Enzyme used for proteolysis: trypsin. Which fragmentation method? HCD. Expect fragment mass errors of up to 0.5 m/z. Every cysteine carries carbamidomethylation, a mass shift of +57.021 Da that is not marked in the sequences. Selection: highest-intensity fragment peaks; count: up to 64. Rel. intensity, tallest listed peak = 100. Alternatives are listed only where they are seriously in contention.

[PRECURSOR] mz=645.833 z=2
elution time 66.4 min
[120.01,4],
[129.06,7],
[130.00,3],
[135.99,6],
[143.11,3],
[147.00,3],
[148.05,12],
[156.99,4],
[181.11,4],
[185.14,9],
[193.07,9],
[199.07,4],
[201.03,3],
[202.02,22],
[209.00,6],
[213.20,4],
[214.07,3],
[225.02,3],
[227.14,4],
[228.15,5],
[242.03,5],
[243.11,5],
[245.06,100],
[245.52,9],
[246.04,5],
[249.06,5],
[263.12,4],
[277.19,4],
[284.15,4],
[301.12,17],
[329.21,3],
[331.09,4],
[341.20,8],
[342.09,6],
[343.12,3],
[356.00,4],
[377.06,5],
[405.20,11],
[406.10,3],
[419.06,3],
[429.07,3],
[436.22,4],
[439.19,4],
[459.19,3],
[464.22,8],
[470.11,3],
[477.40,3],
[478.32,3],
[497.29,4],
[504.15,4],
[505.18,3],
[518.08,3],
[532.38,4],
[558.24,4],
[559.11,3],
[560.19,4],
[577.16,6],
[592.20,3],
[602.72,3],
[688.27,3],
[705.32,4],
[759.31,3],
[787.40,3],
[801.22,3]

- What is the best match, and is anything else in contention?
  SNVYLQVLEPE
Posterior probability: 99%

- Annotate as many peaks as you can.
  Y immonium (135.99), y1 (148.05), b2-NH3 (185.14), b2 (202.02), y2 (245.06), b3-NH3 (284.15), b3 (301.12), a4 (436.22), b4 (464.22), b6-NH3 (688.27), b6 (705.32), b7-NH3 (787.40)